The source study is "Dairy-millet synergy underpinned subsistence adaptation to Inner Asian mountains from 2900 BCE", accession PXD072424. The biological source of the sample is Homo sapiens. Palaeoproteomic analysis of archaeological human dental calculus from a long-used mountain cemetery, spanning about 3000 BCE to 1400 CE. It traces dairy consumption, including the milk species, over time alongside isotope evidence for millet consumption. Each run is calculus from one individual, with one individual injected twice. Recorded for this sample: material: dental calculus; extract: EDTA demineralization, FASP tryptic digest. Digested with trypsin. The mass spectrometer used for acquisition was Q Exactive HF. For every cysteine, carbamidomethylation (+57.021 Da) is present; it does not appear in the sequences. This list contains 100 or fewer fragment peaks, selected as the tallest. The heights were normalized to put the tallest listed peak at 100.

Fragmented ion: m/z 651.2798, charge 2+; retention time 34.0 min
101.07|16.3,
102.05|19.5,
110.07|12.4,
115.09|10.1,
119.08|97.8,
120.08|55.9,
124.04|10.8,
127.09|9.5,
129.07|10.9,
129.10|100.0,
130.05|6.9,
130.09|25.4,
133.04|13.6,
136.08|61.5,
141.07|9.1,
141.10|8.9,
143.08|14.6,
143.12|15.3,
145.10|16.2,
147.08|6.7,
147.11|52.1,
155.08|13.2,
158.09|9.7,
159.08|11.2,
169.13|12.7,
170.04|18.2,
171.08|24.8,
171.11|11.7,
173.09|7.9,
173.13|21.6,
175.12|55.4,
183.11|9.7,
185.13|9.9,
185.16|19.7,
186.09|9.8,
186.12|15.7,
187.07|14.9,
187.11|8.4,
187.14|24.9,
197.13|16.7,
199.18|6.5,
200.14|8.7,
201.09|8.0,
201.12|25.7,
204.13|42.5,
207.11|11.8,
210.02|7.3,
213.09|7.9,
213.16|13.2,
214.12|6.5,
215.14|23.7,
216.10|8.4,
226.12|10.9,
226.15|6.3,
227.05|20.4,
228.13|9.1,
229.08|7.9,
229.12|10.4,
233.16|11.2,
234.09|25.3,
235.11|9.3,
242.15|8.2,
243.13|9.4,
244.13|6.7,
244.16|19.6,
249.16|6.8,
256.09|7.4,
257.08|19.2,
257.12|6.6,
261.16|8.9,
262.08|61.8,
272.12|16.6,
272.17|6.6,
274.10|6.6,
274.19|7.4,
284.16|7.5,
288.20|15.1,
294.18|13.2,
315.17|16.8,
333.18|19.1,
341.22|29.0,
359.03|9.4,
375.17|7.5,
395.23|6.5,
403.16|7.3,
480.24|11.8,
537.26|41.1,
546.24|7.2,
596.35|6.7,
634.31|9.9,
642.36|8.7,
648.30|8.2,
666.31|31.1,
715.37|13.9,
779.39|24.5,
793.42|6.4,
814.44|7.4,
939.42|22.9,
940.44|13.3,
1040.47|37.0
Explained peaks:
m/z 147.11: y(1) +K
m/z 204.13: y(2) +G
m/z 333.18: y(3) +E
m/z 480.24: y(4) +F
m/z 537.26: y(5) +G
m/z 666.31: y(6) +E
m/z 779.39: y(7) +L
m/z 939.42: y(8) +C
m/z 1040.47: y(9) +T
m/z 262.08: b(2) +TC
m/z 129.10: y(1)-H2O
m/z 130.09: y(1)-NH3
m/z 186.12: y(2)-H2O
m/z 187.11: y(2)-NH3
m/z 315.17: y(3)-H2O
m/z 648.30: y(6)-H2O
m/z 234.09: a(2)
m/z 375.17: internal TCL
m/z 102.05: E immonium
m/z 120.08: F immonium
m/z 133.04: C(cam) immonium
Proposed sequence: TCTCLEGFEGK (very high, 99%)
Modifications: only the fixed ones | Calculated monoisotopic mass: 1300.5428 Da | Mass error: +1.7 ppm | Intensity explained: 37% | Cleavages seen: 9 of 10 | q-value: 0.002 | Protein's organism: Homo sapiens | Precursor neutral mass: 1300.545 Da | Order not shown by the fragments: T1-C2